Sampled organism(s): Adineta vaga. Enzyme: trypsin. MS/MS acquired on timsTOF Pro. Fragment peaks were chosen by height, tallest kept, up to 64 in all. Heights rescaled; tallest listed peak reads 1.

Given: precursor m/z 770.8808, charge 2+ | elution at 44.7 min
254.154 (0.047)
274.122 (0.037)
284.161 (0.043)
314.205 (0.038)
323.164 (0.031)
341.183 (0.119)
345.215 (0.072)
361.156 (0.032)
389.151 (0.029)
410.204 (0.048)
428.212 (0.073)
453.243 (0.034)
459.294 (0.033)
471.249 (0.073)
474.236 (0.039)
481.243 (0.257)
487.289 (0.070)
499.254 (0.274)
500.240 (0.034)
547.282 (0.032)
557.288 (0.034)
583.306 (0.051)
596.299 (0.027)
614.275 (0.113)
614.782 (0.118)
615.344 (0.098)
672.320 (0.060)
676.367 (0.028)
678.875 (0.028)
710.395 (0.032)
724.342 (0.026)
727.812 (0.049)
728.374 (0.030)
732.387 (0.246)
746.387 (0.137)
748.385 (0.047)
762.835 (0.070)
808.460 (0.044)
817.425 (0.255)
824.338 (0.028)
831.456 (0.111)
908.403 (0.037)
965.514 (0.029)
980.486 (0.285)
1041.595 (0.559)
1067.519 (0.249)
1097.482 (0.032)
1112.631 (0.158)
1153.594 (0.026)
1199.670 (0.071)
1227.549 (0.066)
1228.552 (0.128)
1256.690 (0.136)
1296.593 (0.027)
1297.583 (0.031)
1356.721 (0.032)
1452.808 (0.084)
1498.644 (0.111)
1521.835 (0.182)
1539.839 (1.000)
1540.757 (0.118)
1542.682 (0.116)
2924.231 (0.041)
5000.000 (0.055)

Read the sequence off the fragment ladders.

The 2+ precursor ion, m/z 770.8808, has neutral mass 1539.747 Da.

The y ions, taken from the C-terminus, build up from water plus a proton (19.018):
y(n) 345.215: +326.197 = residues not identified by this step
y(n) 487.289: +142.074 = tentatively A + A
y(n) 615.344: +128.055 = Q
y(n) 746.387: +131.043 = M
y(n) 817.425: +71.038 = A
y(n) 980.486: +163.061 = Y
y(n) 1067.519: +87.033 = S
y(n) 1227.549: +160.030 = C(+57.02)
Mass difference, last y ion to MH+: 313.21 = residues not identified by this step

b-ion ladder, read starting at the N-terminus, from a single proton (1.007):
b(n) 314.205: +313.198 = residues not identified by this step
b(n) 474.236: +160.031 = C(+57.02)
b(n) 724.342: +250.106 = a gap consistent with S + Y
b(n) 1297.583: +573.241 = residues not identified by this step
What remains between the final b ion and the whole peptide (MH+, less water)? 225.16 = a gap consistent with K + P

b 1297.583 plus y 345.215 differs from the neutral mass plus two protons by 101.04 = T

Together the steps give <313.198>C(cam)SYAMQ<142.074>T<225.16>, with each open stretch written as its mass.

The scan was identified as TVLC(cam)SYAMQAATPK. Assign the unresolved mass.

313.198 Da is TVL, whose residues add up to 313.200.
142.074 Da is AA, whose residues add up to 142.074.
225.16 Da is PK, whose residues add up to 225.148.
The whole peptide comes to 1539.743 Da, against 1539.747 measured.

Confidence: almost certain
Ions assigned:
y9: 980.486
y8: 817.425
y10: 1067.519
y7: 746.387
internal AATP: 341.183
y11(2+) iso1: 614.782
prec: 1540.757
y11(2+): 614.275
y6: 615.344
y3: 345.215
y5: 487.289
y11: 1227.549
b4: 474.236
b3: 314.205
b8-18: 908.403
internal LC(cam)S: 361.156
b12: 1297.583
y7-18: 728.374
b6: 724.342